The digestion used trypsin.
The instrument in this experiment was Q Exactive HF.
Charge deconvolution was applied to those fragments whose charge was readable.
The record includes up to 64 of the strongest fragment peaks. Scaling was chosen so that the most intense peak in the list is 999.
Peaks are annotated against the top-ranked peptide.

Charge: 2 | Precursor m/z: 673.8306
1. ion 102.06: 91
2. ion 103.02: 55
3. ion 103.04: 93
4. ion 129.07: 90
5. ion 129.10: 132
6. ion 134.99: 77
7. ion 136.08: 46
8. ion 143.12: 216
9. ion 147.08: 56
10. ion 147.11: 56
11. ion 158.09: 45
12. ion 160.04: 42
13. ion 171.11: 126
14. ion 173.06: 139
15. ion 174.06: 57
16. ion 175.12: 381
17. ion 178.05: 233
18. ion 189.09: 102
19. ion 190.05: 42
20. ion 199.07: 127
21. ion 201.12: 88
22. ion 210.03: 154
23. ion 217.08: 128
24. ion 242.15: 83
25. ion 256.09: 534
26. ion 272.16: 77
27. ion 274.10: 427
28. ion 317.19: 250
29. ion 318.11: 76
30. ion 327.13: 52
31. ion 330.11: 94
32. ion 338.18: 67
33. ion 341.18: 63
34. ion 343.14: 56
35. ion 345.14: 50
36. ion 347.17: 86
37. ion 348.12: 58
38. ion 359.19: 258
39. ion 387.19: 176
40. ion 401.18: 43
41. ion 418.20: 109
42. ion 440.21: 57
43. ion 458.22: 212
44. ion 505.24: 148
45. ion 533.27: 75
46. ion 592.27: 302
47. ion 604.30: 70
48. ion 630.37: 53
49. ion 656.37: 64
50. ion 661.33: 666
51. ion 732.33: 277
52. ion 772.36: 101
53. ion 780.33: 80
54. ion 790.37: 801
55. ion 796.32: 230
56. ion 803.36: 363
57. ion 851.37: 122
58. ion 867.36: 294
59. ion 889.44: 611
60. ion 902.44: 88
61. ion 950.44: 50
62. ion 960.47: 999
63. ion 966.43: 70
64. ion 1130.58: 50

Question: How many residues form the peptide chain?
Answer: 14 residues in total.

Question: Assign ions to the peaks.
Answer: y_1 +R 175.12 | y_3 +AA 317.19 | y_5 +TD 533.27 | y_6 +A 604.30 | y_7 +G 661.33 | y_8 +E 790.37 | y_9 +V 889.44 | y_10 +A 960.47 | y_12 +GI 1130.58 | b_2 +DT 217.08 | b_3 +G 274.10 | b_4 +I 387.19 | b_5 +A 458.22 | y_1-NH3 158.09 | y_8-H2O 772.36 | b_2-H2O 199.07 | b_3-H2O 256.09 | b_5-H2O 440.21 | a_2 189.09 | a_4 359.19 | internal-GA 129.07 | internal-GI-CO 143.12 | internal-GI 171.11 | internal-GIA 242.15 | internal-TGI 272.16 | internal-GATD 345.14 | immonium E 102.06

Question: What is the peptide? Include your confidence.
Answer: DTGIAVEGATDAAR
Probability: 0.99
Could also be: n/a

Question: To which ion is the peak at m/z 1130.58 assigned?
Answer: The ion y_12 gives the peak at m/z 1130.58; it corresponds to the last 12 residues (GIAVEGATDAAR), charge 1+.

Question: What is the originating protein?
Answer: Plasma membrane ATPase 1 (PMA1, P05030, Saccharomyces cerevisiae), residues 646 to 659 (not unique: other genes encoding it, 1).

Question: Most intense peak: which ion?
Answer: m/z 960.47: y_10, the last 10 residues (AVEGATDAAR), charge 1+.